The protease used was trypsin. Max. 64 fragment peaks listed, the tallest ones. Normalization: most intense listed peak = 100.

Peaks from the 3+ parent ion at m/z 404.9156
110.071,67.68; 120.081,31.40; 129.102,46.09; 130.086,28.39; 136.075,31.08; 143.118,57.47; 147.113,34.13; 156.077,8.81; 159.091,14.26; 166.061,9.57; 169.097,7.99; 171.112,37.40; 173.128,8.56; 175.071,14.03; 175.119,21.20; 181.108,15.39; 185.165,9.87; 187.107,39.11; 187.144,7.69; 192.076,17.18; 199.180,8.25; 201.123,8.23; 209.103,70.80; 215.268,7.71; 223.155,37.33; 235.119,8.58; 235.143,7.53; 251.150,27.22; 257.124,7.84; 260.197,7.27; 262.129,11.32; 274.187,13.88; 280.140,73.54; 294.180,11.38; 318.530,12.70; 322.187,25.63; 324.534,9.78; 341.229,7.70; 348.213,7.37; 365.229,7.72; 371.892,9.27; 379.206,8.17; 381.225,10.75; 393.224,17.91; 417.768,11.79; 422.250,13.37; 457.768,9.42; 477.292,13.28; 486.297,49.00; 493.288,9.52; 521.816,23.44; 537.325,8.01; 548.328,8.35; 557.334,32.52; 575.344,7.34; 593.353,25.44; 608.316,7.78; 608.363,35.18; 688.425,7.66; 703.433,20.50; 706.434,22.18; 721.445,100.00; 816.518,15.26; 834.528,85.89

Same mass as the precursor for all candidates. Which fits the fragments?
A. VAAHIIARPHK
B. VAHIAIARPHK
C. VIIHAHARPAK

Which one? A, VAAHIIARPHK. Ion matches (b and y): 12 for A, 8 for B and 2 for C.

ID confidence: 99%
Peak assignments:
immonium H	110.071
y1-H2O	129.102
y1-NH3	130.086
a2	143.118
y1	147.113
b2	171.112
internal-AH-CO	181.108
internal-AH	209.103
internal-HI-CO	223.155
internal-PH	235.119
internal-HI	251.150
internal-AAH	280.140
internal-AHI	322.187
y8^3	324.534
internal-IAR	341.229
y9^3	348.213
y10^3	371.892
b4	379.206
y3	381.225
internal-AAHI	393.224
y7^2	417.768
y8^2	486.297
y9^2	521.816
y4	537.325
y10^2	557.334
y5	608.363
y6	721.445
y7	834.528